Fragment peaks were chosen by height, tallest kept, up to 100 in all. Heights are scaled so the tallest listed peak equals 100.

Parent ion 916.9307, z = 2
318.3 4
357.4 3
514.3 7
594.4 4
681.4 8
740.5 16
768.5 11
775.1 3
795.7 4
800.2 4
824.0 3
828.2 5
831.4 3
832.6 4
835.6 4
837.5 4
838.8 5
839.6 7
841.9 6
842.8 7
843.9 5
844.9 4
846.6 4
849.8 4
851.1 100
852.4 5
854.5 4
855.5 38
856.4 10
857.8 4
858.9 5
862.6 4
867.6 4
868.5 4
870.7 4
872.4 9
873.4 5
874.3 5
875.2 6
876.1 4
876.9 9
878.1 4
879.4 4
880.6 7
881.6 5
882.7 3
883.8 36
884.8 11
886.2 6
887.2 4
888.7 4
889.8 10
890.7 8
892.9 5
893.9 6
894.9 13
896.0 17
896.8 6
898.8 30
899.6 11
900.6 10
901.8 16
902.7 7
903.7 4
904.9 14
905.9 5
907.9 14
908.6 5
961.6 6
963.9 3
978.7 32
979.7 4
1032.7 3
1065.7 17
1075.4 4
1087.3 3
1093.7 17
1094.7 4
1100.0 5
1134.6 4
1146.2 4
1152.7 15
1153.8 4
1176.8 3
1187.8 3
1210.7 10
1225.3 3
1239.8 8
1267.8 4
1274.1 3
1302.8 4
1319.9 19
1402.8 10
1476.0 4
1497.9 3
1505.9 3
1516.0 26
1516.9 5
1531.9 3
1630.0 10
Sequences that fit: {"LTSPDPEDPLSSYINAN": "99%"}
Formula: C79H121N19O31
Monoisotopic mass: 1831.8476 Da
Error: -0.4 ppm
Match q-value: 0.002
Taxon: Mus musculus
Precursor neutral mass: 1831.847 Da
Fragment assignments:
y3	318.3
b5	514.3
y5	594.4
y6	681.4
b7	740.5
y7	768.5
b8-H2O	837.5
b8	855.5
b8 isotope	856.4
p-H2O++	907.9
y9-NH3	961.6
y9	978.7
y9 isotope	979.7
b10	1065.7
y10	1093.7
y10 isotope	1094.7
b11	1152.7
b11 isotope	1153.8
b12	1239.8
y12-NH3	1302.8
y12	1319.9
b13	1402.8
b14-H2O	1497.9
b14	1516.0
b14 isotope	1516.9
y14	1531.9
b15	1630.0

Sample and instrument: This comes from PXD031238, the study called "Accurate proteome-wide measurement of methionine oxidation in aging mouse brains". The specimen is from Mus musculus. Sample details: strain: C57BL/6; material: brain cortex. The protease here was trypsin. Spectra were recorded on Orbitrap Fusion Lumos using CID fragmentation. Fragments were measured at unit resolution, so match them within 0.5 m/z.